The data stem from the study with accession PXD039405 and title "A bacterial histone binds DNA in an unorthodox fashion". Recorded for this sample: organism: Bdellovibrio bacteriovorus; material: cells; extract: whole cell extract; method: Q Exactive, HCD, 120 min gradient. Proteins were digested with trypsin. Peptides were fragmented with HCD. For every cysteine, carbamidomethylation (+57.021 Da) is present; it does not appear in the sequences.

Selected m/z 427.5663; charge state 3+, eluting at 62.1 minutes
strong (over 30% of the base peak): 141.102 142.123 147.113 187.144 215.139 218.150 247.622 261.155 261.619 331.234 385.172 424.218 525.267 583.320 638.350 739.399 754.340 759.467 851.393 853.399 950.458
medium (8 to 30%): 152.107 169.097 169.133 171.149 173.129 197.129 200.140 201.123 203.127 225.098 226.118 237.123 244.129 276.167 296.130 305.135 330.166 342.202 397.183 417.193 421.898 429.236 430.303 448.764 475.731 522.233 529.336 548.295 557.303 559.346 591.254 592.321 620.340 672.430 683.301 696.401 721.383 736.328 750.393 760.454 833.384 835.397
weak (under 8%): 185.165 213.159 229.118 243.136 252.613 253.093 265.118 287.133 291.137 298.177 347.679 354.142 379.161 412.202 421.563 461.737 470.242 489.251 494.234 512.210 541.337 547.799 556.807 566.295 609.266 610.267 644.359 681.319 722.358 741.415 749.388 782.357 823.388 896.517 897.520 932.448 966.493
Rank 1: PATDHSLEVLAK
Match confidence: 99%
Other possibilities: none close
Mods: none
Formula: C56H93N15O19
Calculated mass: 1279.6772 Da
Explained intensity: 41%
Source protein: Ferrochelatase (hemH, Q6MHT3)
Protein positions: 261-272
Organism: Bdellovibrio bacteriovorus
Measured neutral mass: 1279.677 Da
Identified fragments:
147.113,y1
218.150,y2
851.393,b8
141.102,a2
261.619,b5²⁺
759.467,y7
583.320,y11-H2O²⁺
331.234,y3
950.458,b9
385.172,b4
305.135,b6²⁺
559.346,y5
169.097,b2
201.123,y2-NH3
672.430,y6
296.130,b6-H2O²⁺
430.303,y4
592.321,y11²⁺
342.202,LEV internal
448.764,y8²⁺
200.140,y2-H2O
522.233,b5
591.254,b6-H2O
417.193,b8-H2O²⁺
429.236,SLEV internal
475.731,b9²⁺
833.384,b8-H2O
330.166,SLE internal
252.613,b5-H2O²⁺
932.448,b9-H2O
494.234,a5
354.142,TDH internal
541.337,y5-H2O
556.807,y10²⁺
897.520,y8 iso1
547.799,y10-H2O²⁺
421.563,prec-H2O³⁺
896.517,y8
609.266,b6